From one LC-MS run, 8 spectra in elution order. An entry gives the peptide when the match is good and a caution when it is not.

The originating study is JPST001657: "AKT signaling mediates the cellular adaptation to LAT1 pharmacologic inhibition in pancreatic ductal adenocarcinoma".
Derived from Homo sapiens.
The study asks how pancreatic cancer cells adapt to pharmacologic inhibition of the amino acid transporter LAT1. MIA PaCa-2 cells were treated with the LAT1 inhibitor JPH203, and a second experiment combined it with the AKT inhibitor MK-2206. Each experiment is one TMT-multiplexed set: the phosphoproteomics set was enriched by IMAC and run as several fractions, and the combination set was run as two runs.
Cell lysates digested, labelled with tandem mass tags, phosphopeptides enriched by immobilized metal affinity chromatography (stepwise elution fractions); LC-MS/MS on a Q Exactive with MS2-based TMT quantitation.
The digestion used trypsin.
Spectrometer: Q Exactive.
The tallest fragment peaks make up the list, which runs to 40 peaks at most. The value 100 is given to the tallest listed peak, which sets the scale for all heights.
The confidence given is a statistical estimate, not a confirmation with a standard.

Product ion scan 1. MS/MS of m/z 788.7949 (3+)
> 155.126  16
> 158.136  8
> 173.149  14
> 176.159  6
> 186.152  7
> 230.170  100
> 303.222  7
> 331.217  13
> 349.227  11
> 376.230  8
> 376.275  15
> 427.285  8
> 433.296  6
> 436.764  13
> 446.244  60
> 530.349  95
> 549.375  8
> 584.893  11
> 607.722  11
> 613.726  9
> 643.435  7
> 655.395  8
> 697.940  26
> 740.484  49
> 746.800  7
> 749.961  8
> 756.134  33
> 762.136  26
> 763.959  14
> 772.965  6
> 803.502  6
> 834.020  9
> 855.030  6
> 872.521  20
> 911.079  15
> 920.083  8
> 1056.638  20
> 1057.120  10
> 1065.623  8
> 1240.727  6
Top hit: (tmt)-T(ph)N(deam)K(tmt)SPEAK(tmt)PLPGK(tmt)
Confidence: 90%
Molecular formula: C92[13C]16H183N20[15N]4O31P | Protein: 28S rRNA (cytosine(4447)-C(5))-methyltransferase (NOP2, P46087) | Location: 64-76 | Taxon: Homo sapiens | Measured neutral mass: 2363.363 Da | Order taken from the database: T1-N2, K3-S4, P5-E6
Fragment matches: 376.275 [y1] | 433.296 [y2] | 530.349 [y3] | 643.435 [y4] | 740.484 [y5] | 549.375 [y6++] | 584.893 [y7++] | 697.940 [y9++] | 920.083 [y11++] | 613.726 [y11+++] | 911.079 [y11-H2O++] | 872.521 [b4-H3PO4] | 436.764 [b4-H3PO4++] | 763.959 [b8-H3PO4++] | 756.134 [prec-H3PO4+++] | 655.395 [internal PEAK(tmt)] | 230.170 [intact tag]

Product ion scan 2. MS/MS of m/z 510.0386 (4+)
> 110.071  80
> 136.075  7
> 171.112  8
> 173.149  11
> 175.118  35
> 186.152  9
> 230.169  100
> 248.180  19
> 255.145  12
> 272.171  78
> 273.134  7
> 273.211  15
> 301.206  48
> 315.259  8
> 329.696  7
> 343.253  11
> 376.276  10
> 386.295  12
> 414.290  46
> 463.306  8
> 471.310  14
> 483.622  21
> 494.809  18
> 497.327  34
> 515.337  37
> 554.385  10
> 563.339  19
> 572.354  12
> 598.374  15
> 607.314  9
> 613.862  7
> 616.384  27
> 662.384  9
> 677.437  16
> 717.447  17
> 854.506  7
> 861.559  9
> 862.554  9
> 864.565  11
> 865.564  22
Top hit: (tmt)-ALTTPTHYK(tmt)LT(ph)PR
Confidence: 99%
Molecular formula: C84[13C]8H152N21[15N]2O26P | Protein: Nuclear pore complex protein Nup98-Nup96 (NUP98, P52948) | Location: 543-555 | Taxon: Homo sapiens | Measured neutral mass: 2036.125 Da | Order taken from the database: P5-T11
Fragment matches: 175.118 [y1] | 272.171 [y2] | 301.206 [b1] | 414.290 [b2] | 515.337 [b3] | 616.384 [b4] | 255.145 [y2-NH3] | 494.809 [y6-H3PO4++] | 563.339 [y7-H3PO4++] | 613.862 [y8-H3PO4++] | 662.384 [y9-H3PO4++] | 497.327 [b3-H2O] | 598.374 [b4-H2O] | 273.211 [a1] | 386.295 [a2] | 110.071 [H immonium] | 136.075 [Y immonium] | 230.169 [intact tag]

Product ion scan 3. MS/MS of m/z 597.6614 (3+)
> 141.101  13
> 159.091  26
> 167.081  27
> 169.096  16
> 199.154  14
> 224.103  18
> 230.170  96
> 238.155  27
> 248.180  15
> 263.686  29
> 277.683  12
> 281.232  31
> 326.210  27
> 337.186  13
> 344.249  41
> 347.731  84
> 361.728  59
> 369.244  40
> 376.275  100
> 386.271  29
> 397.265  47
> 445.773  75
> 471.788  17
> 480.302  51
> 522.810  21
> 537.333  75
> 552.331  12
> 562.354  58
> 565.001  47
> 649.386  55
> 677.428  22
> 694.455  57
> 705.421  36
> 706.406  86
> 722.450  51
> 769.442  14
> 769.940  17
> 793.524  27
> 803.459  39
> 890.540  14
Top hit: (tmt)-RPAPAVS(ph)PGSWK(tmt)
Confidence: 99%
Molecular formula: C73[13C]8H130N19[15N]2O22P | Protein: Chromosome alignment-maintaining phosphoprotein 1 (CHAMP1, Q96JM3) | Location: 302-313 | Taxon: Homo sapiens | Measured neutral mass: 1789.962 Da | Order taken from the database: P2-A3, V6-S7
Fragment matches: 376.275 [y1] | 562.354 [y2] | 649.386 [y3] | 706.406 [y4] | 803.459 [y5] | 386.271 [b1] | 277.683 [b3++] | 326.210 [b4++] | 722.450 [b5] | 361.728 [b5++] | 537.333 [b3-NH3] | 705.421 [b5-NH3] | 890.540 [b7-H3PO4] | 445.773 [b7-H3PO4++] | 522.810 [b9-H3PO4++] | 694.455 [a5] | 565.001 [prec-H3PO4+++] | 141.101 [internal PA-CO] | 169.096 [internal PA] | 337.186 [internal PAPA] | 159.091 [W immonium] | 230.170 [intact tag]

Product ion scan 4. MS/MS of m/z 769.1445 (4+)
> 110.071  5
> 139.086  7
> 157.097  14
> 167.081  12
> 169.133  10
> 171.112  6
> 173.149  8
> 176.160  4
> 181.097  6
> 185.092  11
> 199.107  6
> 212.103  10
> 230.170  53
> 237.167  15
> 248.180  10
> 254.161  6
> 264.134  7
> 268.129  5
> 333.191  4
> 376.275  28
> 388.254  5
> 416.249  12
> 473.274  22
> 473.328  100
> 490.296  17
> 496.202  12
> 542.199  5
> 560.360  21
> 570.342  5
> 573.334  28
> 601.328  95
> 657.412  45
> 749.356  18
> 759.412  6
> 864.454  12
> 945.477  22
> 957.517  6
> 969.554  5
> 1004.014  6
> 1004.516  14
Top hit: (tmt)-WGQPPS(ph)PTPVPRPPDADPNTPSPK(tmt)
Confidence: 70%
Other candidates: (tmt)-WGQPPSPT(ph)PVPRPPDADPNTPSPK(tmt), 20%
Positional isomers that this scan does not fully resolve.
Protein: Chromodomain-helicase-DNA-binding protein 4 (CHD4, Q14839) | Location: 510-533 | Taxon: Homo sapiens | Measured neutral mass: 3072.549 Da
Fragment matches (first sequence): 376.275 [y1] | 473.328 [y2] | 237.167 [y2++] | 560.360 [y3] | 657.412 [y4] | 969.554 [y7] | 957.517 [y16++] | 416.249 [b1] | 473.274 [b2] | 601.328 [b3] | 864.454 [b6-H3PO4] | 1004.014 [b17-H3PO4++] | 388.254 [a1] | 573.334 [a3] | 157.097 [internal PS-CO] | 167.081 [internal PS-H2O] | 171.112 [internal PT-CO] | 181.097 [internal PT-H2O] | 185.092 [internal PS] | 199.107 [internal PT] | 212.103 [internal PN] | 254.161 [internal PR] | 496.202 [internal PPDAD] | 230.170 [intact tag] | 1004.516 [b17-H3PO4++ isotope]

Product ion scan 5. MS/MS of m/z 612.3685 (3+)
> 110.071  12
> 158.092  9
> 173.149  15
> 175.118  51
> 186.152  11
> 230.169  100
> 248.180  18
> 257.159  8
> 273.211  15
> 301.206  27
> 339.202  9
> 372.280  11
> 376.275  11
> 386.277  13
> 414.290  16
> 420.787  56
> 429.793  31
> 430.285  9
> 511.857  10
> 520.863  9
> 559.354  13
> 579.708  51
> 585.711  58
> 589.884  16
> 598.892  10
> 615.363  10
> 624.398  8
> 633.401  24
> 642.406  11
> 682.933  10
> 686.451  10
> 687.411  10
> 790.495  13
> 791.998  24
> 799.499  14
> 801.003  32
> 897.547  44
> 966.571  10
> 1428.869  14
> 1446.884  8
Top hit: (tmt)-ALK(tmt)S(ph)PLQSVVVR
Confidence: 99%
Molecular formula: C74[13C]8H146N19[15N]2O23P | Protein: Thyroid hormone receptor-associated protein 3 (THRAP3, Q9Y2W1) | Location: 250-261 | Taxon: Homo sapiens | Measured neutral mass: 1834.084 Da | Order taken from the database: P5-L6, S8-V11
Fragment matches: 175.118 [y1] | 559.354 [y5] | 687.411 [y6] | 897.547 [y8] | 301.206 [b1] | 414.290 [b2] | 386.277 [b3++] | 158.092 [y1-NH3] | 257.159 [y2-NH3] | 966.571 [y9-H3PO4] | 420.787 [b4-H3PO4++] | 589.884 [b7-H3PO4++] | 633.401 [b8-H3PO4++] | 682.933 [b9-H3PO4++] | 273.211 [a1] | 579.708 [prec-H3PO4+++] | 339.202 [internal PLQ] | 230.169 [intact tag]

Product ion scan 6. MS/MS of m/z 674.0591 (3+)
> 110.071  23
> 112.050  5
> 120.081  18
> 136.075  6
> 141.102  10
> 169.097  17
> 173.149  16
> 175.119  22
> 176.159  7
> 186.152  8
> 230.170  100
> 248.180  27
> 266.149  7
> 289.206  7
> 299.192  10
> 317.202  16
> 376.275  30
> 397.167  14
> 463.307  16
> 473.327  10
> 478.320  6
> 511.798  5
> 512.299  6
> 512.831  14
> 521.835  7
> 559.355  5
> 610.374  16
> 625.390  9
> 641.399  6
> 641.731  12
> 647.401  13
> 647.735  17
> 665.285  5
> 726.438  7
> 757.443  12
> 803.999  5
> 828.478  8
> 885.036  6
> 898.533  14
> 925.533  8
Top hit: (tmt)-SPALK(tmt)S(ph)PLQSVVVR via the M+1 peak
Confidence: 60%
Measured neutral mass: 2019.155 Da (M+1 peak)
Fragment matches: 175.119 [y1] | 559.355 [y5] | 512.299 [y11+++] | 317.202 [b1] | 478.320 [b5++] | 512.831 [b6-H3PO4++] | 289.206 [a1] | 230.170 [intact tag]

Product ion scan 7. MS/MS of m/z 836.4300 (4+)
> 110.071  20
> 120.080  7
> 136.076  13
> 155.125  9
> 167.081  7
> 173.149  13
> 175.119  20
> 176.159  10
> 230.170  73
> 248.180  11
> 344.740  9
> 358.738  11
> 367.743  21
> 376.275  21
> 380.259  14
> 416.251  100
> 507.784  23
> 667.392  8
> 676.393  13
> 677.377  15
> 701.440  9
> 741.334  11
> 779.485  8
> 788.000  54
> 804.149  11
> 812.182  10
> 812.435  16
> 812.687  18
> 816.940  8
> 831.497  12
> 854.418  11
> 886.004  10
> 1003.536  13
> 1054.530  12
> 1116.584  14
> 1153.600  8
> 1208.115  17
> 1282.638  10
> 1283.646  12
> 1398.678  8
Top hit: (tmt)-K(tmt)EN(deam)NS(ph)PEHLK(tmt)DEVSIIQSMGYR
Confidence: 90%
Molecular formula: C133[13C]12H236N34[15N]3O48PS | Protein: Breast cancer type 1 susceptibility protein (BRCA1, P38398) | Location: 110-131 | Taxon: Homo sapiens | Measured neutral mass: 3341.691 Da | Order taken from the database: K1-E2, N4-D11, S14-I15, Q17-Y21
Fragment matches: 175.119 [y1] | 741.334 [y6] | 854.418 [y7] | 1054.530 [y9] | 1153.600 [y10] | 1282.638 [y11] | 358.738 [b2++] | 831.497 [b3] | 416.251 [b3++] | 507.784 [b5-H3PO4++] | 110.071 [H immonium] | 136.076 [Y immonium] | 230.170 [intact tag] | 1283.646 [y11 isotope]

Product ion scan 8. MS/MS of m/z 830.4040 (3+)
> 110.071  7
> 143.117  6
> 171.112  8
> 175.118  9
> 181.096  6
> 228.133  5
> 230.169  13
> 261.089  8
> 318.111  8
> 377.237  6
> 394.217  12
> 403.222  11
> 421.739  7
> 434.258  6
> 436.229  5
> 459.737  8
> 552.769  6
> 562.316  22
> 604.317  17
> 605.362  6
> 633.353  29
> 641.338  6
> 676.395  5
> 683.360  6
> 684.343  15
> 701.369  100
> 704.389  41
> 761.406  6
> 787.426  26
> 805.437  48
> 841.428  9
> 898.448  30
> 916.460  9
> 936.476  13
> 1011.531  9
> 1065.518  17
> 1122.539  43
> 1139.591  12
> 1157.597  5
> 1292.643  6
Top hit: (tmt)-FGQAATM(ox)EGIGAIGGT(ph)PPAFNR via the M+1 peak
Confidence: 99%
Molecular formula: C103[13C]4H168N28[15N]O35PS | Protein: Non-POU domain-containing octamer-binding protein (NONO, Q15233) | Location: 435-456 | Taxon: Homo sapiens | Measured neutral mass: 2488.190 Da (M+1 peak) | Order taken from the database: M7-T16, P18-A19, F20-N21
Fragment matches: 175.118 [y1] | 436.229 [y3] | 604.317 [y5] | 701.369 [y6] | 377.237 [b1] | 434.258 [b2] | 562.316 [b3] | 633.353 [b4] | 704.389 [b5] | 805.437 [b6] | 684.343 [y6-NH3] | 841.428 [y8-H3PO4] | 898.448 [y9-H3PO4] | 1011.531 [y10-H3PO4] | 1139.591 [y12-H3PO4] | 787.426 [b6-H2O] | 605.362 [a4] | 676.395 [a5] | 143.117 [internal GI-CO] | 171.112 [internal GI] | 228.133 [internal GIG] | 230.169 [intact tag]